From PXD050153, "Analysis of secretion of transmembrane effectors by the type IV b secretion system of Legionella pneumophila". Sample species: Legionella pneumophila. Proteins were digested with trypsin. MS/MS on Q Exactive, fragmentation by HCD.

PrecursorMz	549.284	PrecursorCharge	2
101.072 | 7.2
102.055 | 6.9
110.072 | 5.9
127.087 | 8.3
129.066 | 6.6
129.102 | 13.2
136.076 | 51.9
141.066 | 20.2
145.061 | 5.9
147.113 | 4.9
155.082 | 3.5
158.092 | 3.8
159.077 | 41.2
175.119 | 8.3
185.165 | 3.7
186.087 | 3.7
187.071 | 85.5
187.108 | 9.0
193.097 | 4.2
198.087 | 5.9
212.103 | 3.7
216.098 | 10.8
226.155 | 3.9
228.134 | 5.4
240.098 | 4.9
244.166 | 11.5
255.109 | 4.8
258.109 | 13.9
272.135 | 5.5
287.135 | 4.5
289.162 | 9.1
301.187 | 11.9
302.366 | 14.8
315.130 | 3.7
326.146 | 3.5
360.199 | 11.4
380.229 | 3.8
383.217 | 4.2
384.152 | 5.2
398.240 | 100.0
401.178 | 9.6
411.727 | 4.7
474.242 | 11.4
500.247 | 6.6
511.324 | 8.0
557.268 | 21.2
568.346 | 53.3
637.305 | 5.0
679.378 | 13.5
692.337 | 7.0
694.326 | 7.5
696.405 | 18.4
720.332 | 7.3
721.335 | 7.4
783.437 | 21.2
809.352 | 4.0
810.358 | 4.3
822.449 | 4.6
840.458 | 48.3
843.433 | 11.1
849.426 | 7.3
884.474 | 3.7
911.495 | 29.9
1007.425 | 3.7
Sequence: GEAGSQGLPGPK (99%)
Mods: none | Chemical formula: C46H76N14O17 | Calculated mass: 1096.5513 Da | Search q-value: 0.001 | Measured neutral mass: 1096.553 Da
Peaks accounted for: 147.113 is y1, 244.166 is y2, 301.187 is y3, 398.240 is y4, 511.324 is y5, 568.346 is y6, 696.405 is y7, 783.437 is y8, 840.458 is y9, 911.495 is y10, 187.071 is b2, 258.109 is b3, 315.130 is b4, 129.102 is y1-H2O, 226.155 is y2-H2O, 380.229 is y4-H2O, 679.378 is y7-NH3, 383.217 is y8-H2O^2, 822.449 is y9-H2O, 411.727 is y9-H2O^2, 240.098 is b3-H2O, 384.152 is b5-H2O, 159.077 is a2, 287.135 is a4, 127.087 is internal-PG-CO, 129.066 is internal-AG, 145.061 is internal-GS, 155.082 is internal-PG, 158.092 is internal-QG-CO, 186.087 is internal-QG, 198.087 is internal-SQ-H2O, 216.098 is internal-SQ, 101.072 is imm(Q), 102.055 is imm(E)